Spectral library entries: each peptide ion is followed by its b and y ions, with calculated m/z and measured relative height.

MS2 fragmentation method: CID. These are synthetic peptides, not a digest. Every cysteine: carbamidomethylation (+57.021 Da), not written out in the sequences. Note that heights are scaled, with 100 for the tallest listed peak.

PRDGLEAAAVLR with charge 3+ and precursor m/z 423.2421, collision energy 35
(175.12 4) "y(1)+"
(229.66 5) "y(4)++"
(254.16 2) "b(2)+"
(265.18 9) "y(5)++"
(270.15 4) "b(5)++"
(288.20 25) "y(2)+"
(300.70 15) "y(6)++"
(334.67 36) "b(6)++"
(365.22 2) "y(7)++"
(369.19 2) "b(3)+"
(370.19 75) "b(7)++"
(387.27 52) "y(3)+"
(405.71 100) "b(8)++"
(441.23 35) "b(9)++"
(458.31 90) "y(4)+"
(490.76 13) "b(10)++"
(529.35 36) "y(5)+"
(539.29 11) "b(5)+"
(547.30 5) "b(11)++"
(600.38 21) "y(6)+"
(668.34 23) "b(6)+"
(729.43 2) "y(7)+"
(739.37 13) "b(7)+"
(810.41 4) "b(8)+"
(881.45 3) "b(9)+"

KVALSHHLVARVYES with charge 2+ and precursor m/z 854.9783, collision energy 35
(412.29 2) "b(4)+"
(493.30 3) "b(9)++"
(499.32 2) "b(5)+"
(528.82 2) "b(10)++"
(537.29 1) "y(9)++"
(605.82 5) "y(10)++"
(606.87 12) "b(11)++"
(636.38 17) "b(6)+"
(649.34 2) "y(11)++"
(653.33 14) "y(5)+"
(656.40 18) "b(12)++"
(705.88 7) "y(12)++"
(724.36 27) "y(6)+"
(737.94 44) "b(13)++"
(741.40 31) "y(13)++"
(773.44 13) "b(7)+"
(790.93 19) "y(14)++"
(802.46 100) "b(14)++"
(823.43 33) "y(7)+"
(886.53 13) "b(8)+"
(936.51 32) "y(8)+"
(985.59 17) "b(9)+"
(1056.63 11) "b(10)+"
(1073.57 46) "y(9)+"
(1210.63 29) "y(10)+"
(1212.73 4) "b(11)+"
(1297.66 25) "y(11)+"
(1311.80 2) "b(12)+"
(1410.75 7) "y(12)+"
(1481.79 5) "y(13)+"

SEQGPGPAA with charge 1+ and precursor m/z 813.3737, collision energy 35
(258.14 5) "y(3)+"
(315.17 5) "y(4)+"
(412.22 100) "y(5)+"
(469.24 97) "y(6)+"
(499.21 2) "b(5)+"
(556.24 15) "b(6)+"
(597.30 67) "y(7)+"
(653.29 3) "b(7)+"
(724.33 86) "b(8)+"
(726.34 2) "y(8)+"

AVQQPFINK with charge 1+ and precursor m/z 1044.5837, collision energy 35
(374.24 3) "y(3)+"
(427.23 6) "b(4)+"
(521.31 3) "y(4)+"
(524.28 1) "b(5)+"
(618.36 100) "y(5)+"
(671.35 11) "b(6)+"
(746.42 2) "y(6)+"
(784.44 30) "b(7)+"
(874.48 11) "y(7)+"
(898.48 8) "b(8)+"
(973.55 1) "y(8)+"

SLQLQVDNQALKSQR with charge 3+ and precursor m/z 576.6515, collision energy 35
(201.12 9) "b(2)+"
(259.66 1) "y(4)++"
(303.18 1) "y(2)+"
(329.18 16) "b(3)+"
(351.72 2) "y(6)++"
(390.21 6) "y(3)+"
(415.75 2) "y(7)++"
(442.27 15) "b(4)+"
(472.77 13) "y(8)++"
(518.30 4) "y(4)+"
(530.28 27) "y(9)++"
(570.32 10) "b(5)+"
(631.39 3) "y(5)+"
(643.84 73) "y(11)++"
(669.39 7) "b(6)+"
(700.39 100) "y(12)++"
(702.43 5) "y(6)+"
(713.39 1) "b(13)++"
(764.42 84) "y(13)++"
(777.42 1) "b(14)++"
(784.42 2) "b(7)+"

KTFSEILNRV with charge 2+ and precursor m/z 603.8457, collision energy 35
(230.15 7) "b(2)+"
(274.19 4) "y(2)+"
(377.22 3) "b(3)+"
(388.23 28) "y(3)+"
(464.25 4) "b(4)+"
(489.27 2) "y(8)++"
(501.31 45) "y(4)+"
(539.80 2) "y(9)++"
(545.31 70) "b(9)++"
(593.29 9) "b(5)+"
(614.40 46) "y(5)+"
(706.38 15) "b(6)+"
(743.44 23) "y(6)+"
(819.46 14) "b(7)+"
(830.47 50) "y(7)+"
(933.50 4) "b(8)+"
(977.54 82) "y(8)+"
(1078.59 100) "y(9)+"
(1089.61 4) "b(9)+"

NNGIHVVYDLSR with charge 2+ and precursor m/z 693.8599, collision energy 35
(229.09 13) "b(2)+"
(262.15 4) "y(2)+"
(286.11 19) "b(3)+"
(318.17 1) "b(6)++"
(367.70 1) "b(7)++"
(375.24 27) "y(3)+"
(376.70 7) "y(6)++"
(399.20 8) "b(4)+"
(449.23 1) "b(8)++"
(490.26 12) "y(4)+"
(494.76 27) "y(8)++"
(506.75 2) "b(9)++"
(536.26 25) "b(5)+"
(551.31 3) "y(9)++"
(563.29 4) "b(10)++"
(579.82 36) "y(10)++"
(606.80 3) "b(11)++"
(635.33 36) "b(6)+"
(636.84 19) "y(11)++"
(653.33 39) "y(5)+"
(734.39 16) "b(7)+"
(752.39 68) "y(6)+"
(851.46 51) "y(7)+"
(897.46 6) "b(8)+"
(988.52 100) "y(8)+"
(1012.48 28) "b(9)+"
(1101.61 7) "y(9)+"
(1125.57 7) "b(10)+"
(1158.63 10) "y(10)+"
(1212.60 4) "b(11)+"

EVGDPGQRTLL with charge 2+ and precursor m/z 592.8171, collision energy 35
(229.12 5) "b(2)+"
(245.19 5) "y(2)+"
(346.23 2) "y(3)+"
(392.74 63) "y(7)++"
(401.17 21) "b(4)+"
(420.20 2) "b(8)++"
(450.25 3) "y(8)++"
(470.73 3) "b(9)++"
(478.76 24) "y(9)++"
(502.33 14) "y(4)+"
(527.27 69) "b(10)++"
(528.30 19) "y(10)++"
(555.24 3) "b(6)+"
(630.39 3) "y(5)+"
(683.30 2) "b(7)+"
(687.41 3) "y(6)+"
(784.47 100) "y(7)+"
(839.40 3) "b(8)+"
(899.49 3) "y(8)+"
(940.45 5) "b(9)+"
(956.52 18) "y(9)+"
(1053.53 2) "b(10)+"

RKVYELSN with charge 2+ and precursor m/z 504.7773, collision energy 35
(220.09 34) "y(2)+"
(285.20 6) "b(2)+"
(333.18 12) "y(3)+"
(338.69 6) "b(5)++"
(384.27 18) "b(3)+"
(395.23 39) "b(6)++"
(426.73 11) "y(7)++"
(438.75 78) "b(7)++"
(462.22 10) "y(4)+"
(547.34 21) "b(4)+"
(625.28 7) "y(5)+"
(676.38 44) "b(5)+"
(724.35 3) "y(6)+"
(789.46 100) "b(6)+"
(852.45 2) "y(7)+"
(876.49 31) "b(7)+"

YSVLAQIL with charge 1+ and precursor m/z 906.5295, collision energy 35
(373.24 3) "y(3)+"
(444.28 3) "y(4)+"
(463.26 2) "b(4)+"
(534.29 5) "b(5)+"
(557.37 3) "y(5)+"
(656.43 3) "y(6)+"
(662.35 28) "b(6)+"
(775.43 100) "b(7)+"